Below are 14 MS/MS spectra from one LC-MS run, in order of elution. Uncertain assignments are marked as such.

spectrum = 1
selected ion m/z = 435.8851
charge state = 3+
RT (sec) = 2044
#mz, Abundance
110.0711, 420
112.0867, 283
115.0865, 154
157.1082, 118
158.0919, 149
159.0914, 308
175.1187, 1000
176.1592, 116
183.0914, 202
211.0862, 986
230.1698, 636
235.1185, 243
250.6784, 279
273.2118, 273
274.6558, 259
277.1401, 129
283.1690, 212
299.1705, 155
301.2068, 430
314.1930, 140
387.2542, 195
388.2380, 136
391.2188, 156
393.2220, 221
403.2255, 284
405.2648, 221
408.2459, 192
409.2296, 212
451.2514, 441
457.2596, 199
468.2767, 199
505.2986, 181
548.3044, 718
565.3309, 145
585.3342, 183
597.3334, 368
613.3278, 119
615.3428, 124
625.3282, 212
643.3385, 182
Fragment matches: 175.1187: y_1, 468.2767: y_3, 565.3309: y_4, 283.1690: y_4^2, 301.2068: b_1, 388.2380: b_2, 157.1082: y_1-18, 158.0919: y_1-17, 314.1930: y_2-17, 451.2514: y_3-17, 548.3044: y_4-17, 274.6558: y_4-17^2, 457.2596: b_3-98, 643.3385: b_4-98, 273.2118: a_1, 403.2255: p-98^3, 235.1185: int PH, 391.2188: int PHR, 110.0711: imm(H), 112.0867: imm(R-17), 159.0914: imm(W), 230.1698: cleaved tag
Putative IDs:
1. (tmt)-ASS(ph)WPHRR (0.95)
Mass error: -0.6 ppm; Intensity explained: 62%; Bonds covered: 5 of 7; From protein: Rho guanine nucleotide exchange factor 5 (ARHGEF5, Q12774); Order taken from the database: S3-W4, H6-R7

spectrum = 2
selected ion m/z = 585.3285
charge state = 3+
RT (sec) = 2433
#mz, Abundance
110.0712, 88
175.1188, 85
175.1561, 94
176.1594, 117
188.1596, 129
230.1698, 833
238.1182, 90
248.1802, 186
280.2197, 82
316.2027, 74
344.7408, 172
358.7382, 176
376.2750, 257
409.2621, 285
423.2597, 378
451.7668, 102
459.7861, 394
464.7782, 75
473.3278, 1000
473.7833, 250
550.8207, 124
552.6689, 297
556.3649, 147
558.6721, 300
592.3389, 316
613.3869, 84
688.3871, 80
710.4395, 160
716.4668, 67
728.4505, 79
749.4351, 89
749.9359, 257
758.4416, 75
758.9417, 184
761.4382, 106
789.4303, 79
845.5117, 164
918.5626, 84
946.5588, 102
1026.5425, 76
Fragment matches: 376.2750: y_1, 473.3278: y_2, 716.4668: b_2, 358.7382: b_2^2, 845.5117: b_3, 423.2597: b_3^2, 946.5588: b_4, 473.7833: b_4^2, 550.8207: b_6^2, 556.3649: y_3-98, 613.3869: y_4-98, 710.4395: y_5-98, 464.7782: b_4-18^2, 592.3389: b_7-98^2, 918.5626: a_4, 552.6689: p-98^3, 230.1698: cleaved tag
Putative IDs:
1. (tmt)-K(tmt)EETPGT(ph)PK(tmt) (0.99)
Mass error: +0.3 ppm; Intensity explained: 58%; Bonds covered: 6 of 8; From protein: Translocation protein SEC62 (SEC62, Q99442); Order taken from the database: K1-E2, P5-G6

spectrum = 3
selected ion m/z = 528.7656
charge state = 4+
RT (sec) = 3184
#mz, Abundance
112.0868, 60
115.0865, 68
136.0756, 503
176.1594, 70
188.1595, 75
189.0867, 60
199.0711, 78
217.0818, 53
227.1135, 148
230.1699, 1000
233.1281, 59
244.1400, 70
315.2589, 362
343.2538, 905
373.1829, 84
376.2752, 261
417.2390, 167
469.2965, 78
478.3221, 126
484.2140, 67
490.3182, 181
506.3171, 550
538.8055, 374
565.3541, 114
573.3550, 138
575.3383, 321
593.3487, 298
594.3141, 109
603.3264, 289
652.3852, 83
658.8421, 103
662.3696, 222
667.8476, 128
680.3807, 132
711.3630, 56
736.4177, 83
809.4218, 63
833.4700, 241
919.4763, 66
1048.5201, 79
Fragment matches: 376.2752: y_1, 490.3182: y_2, 343.2538: b_1, 506.3171: b_2, 593.3487: b_3, 680.3807: b_4, 809.4218: b_5, 573.3550: y_3-98, 736.4177: y_4-98, 833.4700: y_5-98, 417.2390: y_5-98^2, 538.8055: y_7-98^2, 603.3264: y_8-98^2, 667.8476: y_9-98^2, 711.3630: y_10-98^2, 575.3383: b_3-18, 662.3696: b_4-18, 315.2589: a_1, 478.3221: a_2, 565.3541: a_3, 652.3852: a_4, 189.0867: int SE-28, 199.0711: int SE-18, 217.0818: int SE, 244.1400: int SR, 373.1829: int ESR, 112.0868: imm(R-17), 136.0756: imm(Y), 230.1699: cleaved tag
Putative IDs:
1. (tmt)-LYSSEESRPYT(ph)NK(tmt) (0.99)
Mass error: -0.4 ppm; Intensity explained: 88%; Bonds covered: 7 of 12; From protein: Cyclin-dependent kinase 13 (CDK13, Q14004); Order taken from the database: E6-T11

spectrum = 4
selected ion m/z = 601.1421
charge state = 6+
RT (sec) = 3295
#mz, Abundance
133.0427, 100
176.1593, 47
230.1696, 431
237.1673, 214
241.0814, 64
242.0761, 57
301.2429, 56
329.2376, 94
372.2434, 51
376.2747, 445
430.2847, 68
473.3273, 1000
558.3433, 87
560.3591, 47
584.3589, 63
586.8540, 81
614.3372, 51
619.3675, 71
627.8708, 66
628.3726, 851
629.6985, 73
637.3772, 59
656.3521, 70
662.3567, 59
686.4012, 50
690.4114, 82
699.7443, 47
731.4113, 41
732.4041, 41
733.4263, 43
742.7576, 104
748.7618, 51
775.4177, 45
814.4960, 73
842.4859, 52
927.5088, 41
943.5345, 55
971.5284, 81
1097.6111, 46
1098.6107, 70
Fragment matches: 376.2747: y_1, 473.3273: y_2, 237.1673: y_2^2, 731.4113: y_4, 329.2376: b_1, 430.2847: b_2, 558.3433: b_3, 686.4012: b_4, 586.8540: b_6^2, 662.3567: b_13^3, 732.4041: b_15^3, 775.4177: b_16^3, 584.3589: y_3-18, 628.3726: b_7-98^2, 301.2429: a_1, 133.0427: imm(C(cam)), 230.1696: cleaved tag
Putative IDs:
1. (tmt)-VTQQEK(tmt)T(ph)PPPRPSPLEAGSDGC(cam)EEPK(tmt) (0.40)
2. (tmt)-VTQQEK(tmt)TPPPRPS(ph)PLEAGSDGC(cam)EEPK(tmt) (0.40)
3. (tmt)-VTQQEK(tmt)TPPPRPSPLEAGS(ph)DGC(cam)EEPK(tmt) (0.05)
Too few site-determining ions to place the modification firmly.
From protein: Spindlin interactor and repressor of chromatin-binding protein (SPINDOC, Q9BUA3)

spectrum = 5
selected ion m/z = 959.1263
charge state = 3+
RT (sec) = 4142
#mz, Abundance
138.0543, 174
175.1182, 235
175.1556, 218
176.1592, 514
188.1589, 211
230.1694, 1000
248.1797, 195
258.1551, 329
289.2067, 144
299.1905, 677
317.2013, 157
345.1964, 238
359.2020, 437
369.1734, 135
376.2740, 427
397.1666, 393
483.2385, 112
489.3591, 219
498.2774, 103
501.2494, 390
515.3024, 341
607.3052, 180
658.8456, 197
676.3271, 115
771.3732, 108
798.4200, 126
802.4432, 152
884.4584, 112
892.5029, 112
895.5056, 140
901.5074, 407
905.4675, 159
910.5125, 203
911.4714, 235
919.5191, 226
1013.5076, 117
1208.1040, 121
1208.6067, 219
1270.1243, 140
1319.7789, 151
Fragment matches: 175.1182: y_1, 359.2020: y_3, 515.3024: y_4, 258.1551: y_4^2, 658.8456: y_12^2, 397.1666: b_1, 607.3052: b_3, 498.2774: y_4-17, 771.3732: y_7-17, 884.4584: y_8-17, 676.3271: b_4-18, 798.4200: b_6-98, 1013.5076: b_8-98, 369.1734: a_1, 230.1694: cleaved tag
Putative IDs:
1. (tmt)-S(ph)PISSDQSLSM(ox)TSNTILSADRPSR (0.90)
Mass error: -2.2 ppm; Intensity explained: 40%; Bonds covered: 6 of 23; From protein: Mediator of RNA polymerase II transcription subunit 1 (MED1, Q15648); Order taken from the database: P2-I3, S4-T12, S13-D20, P22-S23

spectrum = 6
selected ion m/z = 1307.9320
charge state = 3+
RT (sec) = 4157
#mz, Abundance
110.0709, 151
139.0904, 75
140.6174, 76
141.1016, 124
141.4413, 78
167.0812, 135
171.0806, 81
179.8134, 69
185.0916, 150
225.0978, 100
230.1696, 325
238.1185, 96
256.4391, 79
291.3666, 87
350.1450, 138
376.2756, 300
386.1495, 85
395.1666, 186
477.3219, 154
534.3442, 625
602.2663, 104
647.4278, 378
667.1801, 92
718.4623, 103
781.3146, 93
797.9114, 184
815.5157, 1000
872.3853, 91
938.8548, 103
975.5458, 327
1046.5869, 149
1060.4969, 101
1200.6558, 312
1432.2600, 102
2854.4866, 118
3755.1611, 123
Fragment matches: 376.2756: y_1, 477.3219: y_2, 534.3442: y_3, 647.4278: y_4, 718.4623: y_5, 815.5157: y_6, 975.5458: y_7, 1046.5869: y_8, 1200.6558: y_10, 797.9114: y_16-98^2, 167.0812: int PS-18, 185.0916: int PS, 225.0978: int SH, 386.1495: int PGAC(cam), 110.0709: imm(H), 230.1696: cleaved tag
Putative IDs:
1. (ac)-AEPSAATQSHSISSSSFGAEPSAPGGGGS(ph)PGAC(cam)PALGTK(tmt) (0.85)
2. other (0.15)
Mass error: +0.4 ppm; Intensity explained: 69%; Bonds covered: 9 of 38; From protein: Reticulon-3 (RTN3, O95197); Order taken from the database: A1-S29, P30-G31

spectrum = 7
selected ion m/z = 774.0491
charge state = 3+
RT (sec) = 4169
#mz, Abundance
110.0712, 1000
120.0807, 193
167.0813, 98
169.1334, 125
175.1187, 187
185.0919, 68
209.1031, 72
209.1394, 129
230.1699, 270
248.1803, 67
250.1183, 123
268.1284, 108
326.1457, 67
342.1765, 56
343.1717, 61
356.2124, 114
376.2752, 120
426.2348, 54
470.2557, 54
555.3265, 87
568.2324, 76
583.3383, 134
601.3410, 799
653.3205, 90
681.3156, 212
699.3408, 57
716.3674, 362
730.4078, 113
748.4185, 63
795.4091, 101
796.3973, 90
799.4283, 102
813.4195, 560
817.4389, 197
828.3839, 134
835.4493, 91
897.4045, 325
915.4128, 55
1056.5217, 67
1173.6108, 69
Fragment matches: 175.1187: y_1, 601.3410: y_6, 716.3674: y_7, 813.4195: y_8, 568.2324: b_4, 681.3156: b_5, 828.3839: b_6, 915.4128: b_7, 343.1717: y_3-17, 699.3408: y_7-17, 795.4091: y_8-18, 796.3973: y_8-17, 356.2124: b_2-98, 470.2557: b_4-98, 583.3383: b_5-98, 730.4078: b_6-98, 817.4389: b_7-98, 897.4045: b_7-18, 1173.6108: b_11-98, 653.3205: a_5, 167.0813: int SP-18, 185.0919: int SP, 209.1031: int AH, 110.0712: imm(H), 120.0807: imm(F), 230.1699: cleaved tag
Putative IDs:
1. (tmt)-GS(ph)GGLFSPSTAHVPDGALGQR (0.99)
Mass error: +1.9 ppm; Intensity explained: 81%; Bonds covered: 8 of 20; From protein: 182 kDa tankyrase-1-binding protein (TNKS1BP1, Q9C0C2); Order taken from the database: G1-G4, P8-V13, G16-Q20

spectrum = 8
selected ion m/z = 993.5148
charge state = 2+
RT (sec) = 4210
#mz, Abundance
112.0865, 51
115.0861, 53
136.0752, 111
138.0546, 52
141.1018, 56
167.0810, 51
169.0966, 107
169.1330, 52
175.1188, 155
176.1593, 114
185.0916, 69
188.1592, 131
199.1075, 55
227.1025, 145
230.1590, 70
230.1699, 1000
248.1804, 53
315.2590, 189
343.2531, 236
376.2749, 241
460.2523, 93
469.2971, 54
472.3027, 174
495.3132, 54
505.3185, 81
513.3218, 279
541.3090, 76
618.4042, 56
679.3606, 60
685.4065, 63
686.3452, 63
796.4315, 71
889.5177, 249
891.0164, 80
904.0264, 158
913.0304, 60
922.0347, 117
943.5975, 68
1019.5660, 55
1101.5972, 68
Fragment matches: 376.2749: y_1, 505.3185: y_2, 618.4042: y_3, 889.5177: y_6, 343.2531: b_1, 1101.5972: y_8-64, 679.3606: y_10-18^2, 513.3218: b_3-98, 315.2590: a_1, 230.1699: cleaved tag
Putative IDs:
1. (tmt)-ITS(ph)PLM(ox)EPSSIEK(tmt) (0.90)
2. (tmt)-IT(ph)SPLM(ox)EPSSIEK(tmt) (0.05)
Too few site-determining ions to place the modification firmly.
Mass error: -2.4 ppm; Intensity explained: 50%; Bonds covered: 5 of 12; From protein: Proteasome subunit alpha type-5 (PSMA5, P28066); Order taken from the database: T2-E7, P8-S10

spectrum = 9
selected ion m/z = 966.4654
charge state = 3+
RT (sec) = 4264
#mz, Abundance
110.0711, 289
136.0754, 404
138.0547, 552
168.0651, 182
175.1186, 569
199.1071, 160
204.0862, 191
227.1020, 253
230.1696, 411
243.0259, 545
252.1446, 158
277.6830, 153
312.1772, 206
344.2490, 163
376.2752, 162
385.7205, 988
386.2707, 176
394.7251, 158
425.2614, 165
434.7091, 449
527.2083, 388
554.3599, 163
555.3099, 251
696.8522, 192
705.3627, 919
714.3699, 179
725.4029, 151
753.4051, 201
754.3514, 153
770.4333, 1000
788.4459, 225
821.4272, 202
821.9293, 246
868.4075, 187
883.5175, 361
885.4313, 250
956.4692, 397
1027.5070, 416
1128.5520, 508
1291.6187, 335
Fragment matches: 175.1186: y_1, 312.1772: y_2, 425.2614: y_3, 725.4029: y_6, 885.4313: y_7, 956.4692: y_8, 1027.5070: y_9, 1128.5520: y_10, 1291.6187: y_11, 386.2707: b_1, 868.4075: b_5, 434.7091: b_5^2, 754.3514: b_11^2, 554.3599: b_3-98, 277.6830: b_3-98^2, 770.4333: b_5-98, 385.7205: b_5-98^2, 883.5175: b_6-98, 555.3099: b_8-98^2, 705.3627: b_11-98^2, 199.1071: int PE-28, 227.1020: int PE, 527.2083: int PEGQD, 110.0711: imm(H), 136.0754: imm(Y), 230.1696: cleaved tag
Putative IDs:
1. (tmt)-RVS(ph)TDLPEGQDVYTAAC(cam)NSVIHR (0.95)
Mass error: +0.1 ppm; Intensity explained: 74%; Bonds covered: 12 of 22; From protein: Probable E3 ubiquitin-protein ligase HERC1 (HERC1, Q15751); Order taken from the database: V2-D5, L6-D11, N18-V20

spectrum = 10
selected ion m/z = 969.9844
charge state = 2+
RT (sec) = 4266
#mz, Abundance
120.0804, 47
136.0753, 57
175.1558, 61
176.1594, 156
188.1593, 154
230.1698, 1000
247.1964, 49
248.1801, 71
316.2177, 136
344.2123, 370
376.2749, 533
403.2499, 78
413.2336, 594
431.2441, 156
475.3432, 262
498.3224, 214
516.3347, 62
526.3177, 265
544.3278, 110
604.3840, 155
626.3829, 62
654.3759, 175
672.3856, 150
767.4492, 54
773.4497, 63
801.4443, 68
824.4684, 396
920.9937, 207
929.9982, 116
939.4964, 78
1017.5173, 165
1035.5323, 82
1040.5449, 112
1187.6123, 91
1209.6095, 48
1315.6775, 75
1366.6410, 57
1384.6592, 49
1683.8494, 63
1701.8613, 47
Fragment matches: 376.2749: y_1, 475.3432: y_2, 604.3840: y_3, 767.4492: y_4, 824.4684: y_5, 939.4964: y_6, 1040.5449: y_7, 1187.6123: y_8, 1315.6775: y_9, 344.2123: b_1, 413.2336: b_2-98, 526.3177: b_3-98, 654.3759: b_4-98, 801.4443: b_5-98, 1017.5173: b_7-98, 1366.6410: b_10-98, 316.2177: a_1, 920.9937: p-98^2, 120.0804: imm(F), 136.0753: imm(Y), 230.1698: cleaved tag
Putative IDs:
1. (tmt)-NS(ph)IQFTDGYEVK(tmt) (0.98)
Mass error: +0.0 ppm; Intensity explained: 73%; Bonds covered: 10 of 11; From protein: Ribosomal protein S6 kinase alpha-3 (RPS6KA3, P51812); Order taken from the database: S2-I3

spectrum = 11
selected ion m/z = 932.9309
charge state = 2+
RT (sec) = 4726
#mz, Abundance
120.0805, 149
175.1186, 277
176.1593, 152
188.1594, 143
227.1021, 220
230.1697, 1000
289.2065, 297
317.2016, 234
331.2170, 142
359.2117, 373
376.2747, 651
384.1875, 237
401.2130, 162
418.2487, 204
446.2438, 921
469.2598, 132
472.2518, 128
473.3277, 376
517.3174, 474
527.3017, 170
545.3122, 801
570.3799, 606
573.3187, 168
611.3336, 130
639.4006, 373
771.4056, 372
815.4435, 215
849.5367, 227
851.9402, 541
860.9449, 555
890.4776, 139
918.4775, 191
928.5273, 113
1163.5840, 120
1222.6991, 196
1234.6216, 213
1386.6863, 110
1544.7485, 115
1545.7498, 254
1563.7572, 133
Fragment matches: 175.1186: y_1, 401.2130: y_3, 472.2518: y_4, 1163.5840: y_10, 1234.6216: y_11, 317.2016: b_1, 384.1875: y_3-17, 289.2065: a_1, 120.0805: imm(F), 230.1697: cleaved tag
Putative IDs:
1. (tmt)-SM(ox)S(ph)AAFC(cam)SLLAPER (0.85)
2. other (0.15)
Mass error: +0.5 ppm; Intensity explained: 23%; Bonds covered: 6 of 13; From protein: Ras and Rab interactor 1 (RIN1, Q13671); Order taken from the database: M2-S3, A5-L10, P12-E13

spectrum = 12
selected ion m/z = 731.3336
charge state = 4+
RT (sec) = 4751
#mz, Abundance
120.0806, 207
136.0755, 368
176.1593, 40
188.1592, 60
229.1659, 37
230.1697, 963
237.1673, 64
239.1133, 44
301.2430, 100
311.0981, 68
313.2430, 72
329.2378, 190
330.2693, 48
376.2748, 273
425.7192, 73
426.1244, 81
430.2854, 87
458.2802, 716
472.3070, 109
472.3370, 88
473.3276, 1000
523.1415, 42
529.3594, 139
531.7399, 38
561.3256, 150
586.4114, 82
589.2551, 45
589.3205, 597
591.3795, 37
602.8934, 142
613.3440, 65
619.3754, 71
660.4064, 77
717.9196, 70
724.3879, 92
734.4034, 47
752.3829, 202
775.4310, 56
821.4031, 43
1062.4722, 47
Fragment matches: 376.2748: y_1, 473.3276: y_2, 237.1673: y_2^2, 586.4114: y_3, 472.3370: y_4^2, 529.3594: y_5^2, 602.8934: y_6^2, 660.4064: y_7^2, 717.9196: y_8^2, 775.4310: y_9^2, 329.2378: b_1, 458.2802: b_2, 589.3205: b_3, 752.3829: b_4, 821.4031: b_5-98, 301.2430: a_1, 430.2854: a_2, 561.3256: a_3, 724.3879: a_4, 472.3070: int NK(tmt), 619.3754: int FNK(tmt), 734.4034: int DFNK(tmt), 120.0806: imm(F), 136.0755: imm(Y), 230.1697: cleaved tag
Putative IDs:
1. (tmt)-VEMYS(ph)GS(ph)DDDDDFNK(tmt)LPK(tmt) (0.99)
Mass error: +0.0 ppm; Intensity explained: 88%; Bonds covered: 13 of 17; From protein: Eukaryotic translation initiation factor 5B (EIF5B, O60841); Order taken from the database: S5-D9

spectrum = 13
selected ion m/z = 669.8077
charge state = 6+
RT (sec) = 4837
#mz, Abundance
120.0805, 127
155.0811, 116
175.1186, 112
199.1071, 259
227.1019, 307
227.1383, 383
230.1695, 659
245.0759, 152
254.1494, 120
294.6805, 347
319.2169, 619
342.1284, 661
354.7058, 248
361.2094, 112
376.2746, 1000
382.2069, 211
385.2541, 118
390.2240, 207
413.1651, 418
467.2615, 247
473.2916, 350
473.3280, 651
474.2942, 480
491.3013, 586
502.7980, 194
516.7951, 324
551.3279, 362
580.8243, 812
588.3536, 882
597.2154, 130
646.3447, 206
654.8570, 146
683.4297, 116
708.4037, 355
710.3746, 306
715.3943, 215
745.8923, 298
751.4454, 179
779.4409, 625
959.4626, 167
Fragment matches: 376.2746: y_1, 491.3013: y_2, 588.3536: y_3, 294.6805: y_3^2, 361.2094: b_1, 474.2942: b_2, 708.4037: b_4, 354.7058: b_4^2, 779.4409: b_5, 390.2240: b_5^2, 467.2615: b_7^2, 516.7951: b_8^2, 580.8243: b_9^2, 646.3447: b_10^2, 710.3746: b_11^2, 745.8923: b_12^2, 473.2916: y_2-18, 751.4454: a_5, 155.0811: int PG, 199.1071: int PE-28, 227.1019: int PE, 245.0759: int ED, 254.1494: int PGV, 342.1284: int PED, 382.2069: int PGVQ, 413.1651: int PEDA, 230.1695: cleaved tag
Putative IDs:
1. (tmt)-MLPHAPGVQMQAIPEDAIPEES(ph)GDEDEDDPDK(tmt) (0.90)
Mass error: +0.6 ppm; Intensity explained: 76%; Bonds covered: 13 of 31; From protein: Histone deacetylase 1 (HDAC1, Q13547); Order taken from the database: P3-H4, P6-G7, I13-D29

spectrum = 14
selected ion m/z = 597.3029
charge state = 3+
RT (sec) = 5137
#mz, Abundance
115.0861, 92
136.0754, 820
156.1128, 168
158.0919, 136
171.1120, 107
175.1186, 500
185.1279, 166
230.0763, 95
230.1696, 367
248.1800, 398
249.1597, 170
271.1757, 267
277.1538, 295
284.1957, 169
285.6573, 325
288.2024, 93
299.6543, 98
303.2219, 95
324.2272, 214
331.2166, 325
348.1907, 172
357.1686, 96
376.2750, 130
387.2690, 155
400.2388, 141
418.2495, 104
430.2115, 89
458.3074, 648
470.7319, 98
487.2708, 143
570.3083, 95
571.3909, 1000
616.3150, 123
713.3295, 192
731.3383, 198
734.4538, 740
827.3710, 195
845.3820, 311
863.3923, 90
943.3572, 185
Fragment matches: 175.1186: y_1, 288.2024: y_2, 387.2690: y_3, 458.3074: y_4, 571.3909: y_5, 734.4538: y_6, 331.2166: b_1, 418.2495: b_2, 943.3572: b_6, 158.0919: y_1-17, 271.1757: y_2-17, 400.2388: b_2-18, 487.2708: b_3-98, 616.3150: b_4-98, 731.3383: b_5-98, 845.3820: b_6-98, 303.2219: a_1, 171.1120: int AV, 185.1279: int LA, 230.0763: int DN, 249.1597: int LY-28, 277.1538: int LY, 284.1957: int LAV, 348.1907: int YLA, 136.0754: imm(Y), 230.1696: cleaved tag
Putative IDs:
1. (tmt)-TSS(ph)EDNLYLAVLR (0.90)
2. (tmt)-TS(ph)SEDNLYLAVLR (0.05)
Too few site-determining ions to place the modification firmly.
Mass error: +0.4 ppm; Intensity explained: 77%; Bonds covered: 9 of 12; From protein: Isoform 4 of Plectin (PLEC, Q15149-4); Order taken from the database: S3-N6

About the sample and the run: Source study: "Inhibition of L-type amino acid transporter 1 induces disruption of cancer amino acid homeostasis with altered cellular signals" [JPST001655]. The origin of the sample is Homo sapiens. Conditions of this sample: material: biliary tract cancer cells; strain: KKU-213; time: 30 min; extract: Fe(III)-IMAC phosphopeptide enrichment. enzyme=trypsin. The mass spectrometer used for acquisition was Q Exactive.